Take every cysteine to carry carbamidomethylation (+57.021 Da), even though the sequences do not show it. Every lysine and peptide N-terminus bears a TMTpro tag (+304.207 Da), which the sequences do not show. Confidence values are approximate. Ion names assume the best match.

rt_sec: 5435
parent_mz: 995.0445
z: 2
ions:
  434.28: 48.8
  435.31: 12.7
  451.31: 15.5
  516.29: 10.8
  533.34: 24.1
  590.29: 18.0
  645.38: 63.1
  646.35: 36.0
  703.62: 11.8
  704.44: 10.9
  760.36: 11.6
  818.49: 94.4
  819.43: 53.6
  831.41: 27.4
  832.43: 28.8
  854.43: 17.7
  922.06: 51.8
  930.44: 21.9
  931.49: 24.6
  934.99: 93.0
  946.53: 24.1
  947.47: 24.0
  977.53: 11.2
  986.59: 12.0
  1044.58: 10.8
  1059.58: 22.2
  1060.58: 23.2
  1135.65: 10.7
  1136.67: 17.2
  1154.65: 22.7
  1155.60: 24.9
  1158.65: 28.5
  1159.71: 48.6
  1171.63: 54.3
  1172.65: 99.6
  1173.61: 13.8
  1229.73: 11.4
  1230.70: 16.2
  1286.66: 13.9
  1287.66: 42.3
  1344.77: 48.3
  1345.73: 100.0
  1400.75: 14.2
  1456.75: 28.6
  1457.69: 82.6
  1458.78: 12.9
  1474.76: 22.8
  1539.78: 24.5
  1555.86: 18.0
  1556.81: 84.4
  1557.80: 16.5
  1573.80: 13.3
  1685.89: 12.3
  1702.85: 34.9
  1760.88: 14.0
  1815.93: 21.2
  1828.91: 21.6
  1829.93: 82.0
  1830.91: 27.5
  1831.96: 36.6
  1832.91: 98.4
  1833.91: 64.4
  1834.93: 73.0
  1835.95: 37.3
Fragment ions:
516.29 y4
645.38 y5 +E
760.36 y6 +D
831.41 y7 +A
930.44 y8 +V
1171.63 y10 +QL
1286.66 y11 +D
1456.75 y13 +GL
1555.86 y14 +V
434.28 b1 +E
533.34 b2 +V
590.29 b3 +G
703.62 b4 +L
818.49 b5 +D
946.53 b6 +Q
1059.58 b7 +L
1158.65 b8 +V
1229.73 b9 +A
1344.77 b10 +D
1154.65 y10-NH3
435.31 b1 M+1
819.43 b5 M+1
Candidate peptides: {"EVGLDQLVADEVELR": "firm, 99%"}
Molecular formula: C80[13C]7H146N20[15N]2O30
Mass error: -0.3 ppm
Matched intensity: 31%
Bond coverage: 11 of 14
From protein: site-specific DNA-methyltransferase (adenine-specific) (KY5_6035, A0A291QHY2)
Species: Streptomyces formicae
Observed mass: 1988.074 Da

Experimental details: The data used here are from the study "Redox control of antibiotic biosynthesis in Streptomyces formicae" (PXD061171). Derived from Streptomyces formicae. Conditions of this sample: material: whole-cell biomass; medium: SFM agar; time: 5 days growth. The peptides result from digestion with trypsin. Fragmentation was carried out by CID, with Orbitrap Eclipse as the instrument. The fragment scans are low resolution (about ±0.5 m/z).